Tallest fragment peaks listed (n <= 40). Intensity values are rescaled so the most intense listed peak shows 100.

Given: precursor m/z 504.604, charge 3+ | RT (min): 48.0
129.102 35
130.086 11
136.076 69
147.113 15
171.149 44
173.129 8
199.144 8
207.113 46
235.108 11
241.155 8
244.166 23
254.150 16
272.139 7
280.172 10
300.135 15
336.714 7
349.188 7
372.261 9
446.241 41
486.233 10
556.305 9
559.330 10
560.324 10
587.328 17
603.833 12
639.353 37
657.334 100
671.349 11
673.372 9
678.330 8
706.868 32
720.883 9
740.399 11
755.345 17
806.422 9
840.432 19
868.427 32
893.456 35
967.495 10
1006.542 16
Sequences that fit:
1) AYASLISKDELSSK	99%
PTMs: none
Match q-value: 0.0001
From protein: Pentatricopeptide repeat-containing protein At1g02150 (KIW84_056884, A0A9D4X4F0)
Position in protein: 491-504
Protein's organism: Pisum sativum
Measured neutral mass: 1510.790 Da
Residues whose order the peaks leave open: S4-L5, D9-S13
Ions assigned: [(136.076, "imm Y"), (207.113, "a2"), (639.353, "y12++"), (893.456, "y8"), (129.102, "y1-H2O"), (1006.542, "y9"), (147.113, "y1"), (603.833, "y11++"), (235.108, "b2"), (130.086, "y1-NH3"), (806.422, "y7"), (720.883, "y13++"), (678.330, "y6")]

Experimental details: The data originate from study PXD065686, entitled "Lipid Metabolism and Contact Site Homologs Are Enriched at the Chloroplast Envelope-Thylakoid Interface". The sample is from Lathyrus oleraceus. Experimental condition: material: chloroplast membrane fraction; extract: sucrose gradient membrane fraction, in-gel tryptic digest. Enzymatic digestion was performed using trypsin. Instrument of acquisition: Orbitrap Eclipse.